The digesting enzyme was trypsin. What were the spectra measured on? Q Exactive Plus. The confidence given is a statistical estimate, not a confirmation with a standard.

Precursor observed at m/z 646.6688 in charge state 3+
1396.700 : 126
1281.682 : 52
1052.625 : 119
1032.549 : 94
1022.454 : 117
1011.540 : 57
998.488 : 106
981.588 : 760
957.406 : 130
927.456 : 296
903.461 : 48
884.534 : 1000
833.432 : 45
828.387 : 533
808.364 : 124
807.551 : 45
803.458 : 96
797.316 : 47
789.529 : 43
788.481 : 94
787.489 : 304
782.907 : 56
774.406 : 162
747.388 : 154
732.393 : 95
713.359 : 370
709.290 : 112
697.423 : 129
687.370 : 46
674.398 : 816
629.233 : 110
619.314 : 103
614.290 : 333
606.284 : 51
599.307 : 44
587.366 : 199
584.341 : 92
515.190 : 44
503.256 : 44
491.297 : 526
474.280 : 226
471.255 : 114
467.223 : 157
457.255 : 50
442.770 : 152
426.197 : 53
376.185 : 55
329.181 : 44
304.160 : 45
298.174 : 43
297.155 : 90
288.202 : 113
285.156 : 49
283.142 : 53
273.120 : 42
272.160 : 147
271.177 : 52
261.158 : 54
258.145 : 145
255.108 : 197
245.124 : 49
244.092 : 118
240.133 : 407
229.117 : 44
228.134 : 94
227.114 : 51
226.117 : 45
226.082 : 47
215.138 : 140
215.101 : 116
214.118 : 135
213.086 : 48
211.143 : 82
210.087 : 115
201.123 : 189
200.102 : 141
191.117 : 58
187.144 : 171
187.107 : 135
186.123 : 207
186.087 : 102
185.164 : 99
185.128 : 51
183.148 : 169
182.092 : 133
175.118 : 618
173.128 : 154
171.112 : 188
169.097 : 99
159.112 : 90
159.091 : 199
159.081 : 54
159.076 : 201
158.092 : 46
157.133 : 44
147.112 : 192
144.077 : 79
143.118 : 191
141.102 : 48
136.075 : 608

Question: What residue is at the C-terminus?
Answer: Residue: arginine (R).

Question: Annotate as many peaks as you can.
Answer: 175.118 [y1 +R], 304.160 [y2 +E], 467.223 [y3 +Y], 614.290 [y4 +F], 713.359 [y5 +V], 828.387 [y6 +D], 927.456 [y7 +V], 998.488 [y8 +A], 171.112 [b2 +LG], 228.134 [b3 +G], 471.255 [b5 +KD], 584.341 [b6 +I], 697.423 [b7 +L], 1011.540 [b10 +NEA], 158.092 [y1-NH3], 143.118 [a2], 136.075 [immonium Y]

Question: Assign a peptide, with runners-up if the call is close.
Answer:
- LGGKDILNEAVDVFYER (99%)

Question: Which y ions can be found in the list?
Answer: y1, y2, y3, y4, y5, y6, y7 and y8.

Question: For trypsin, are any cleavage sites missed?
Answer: 1, after K4.

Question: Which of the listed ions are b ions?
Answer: b2, b3, b5, b6, b7 and b10.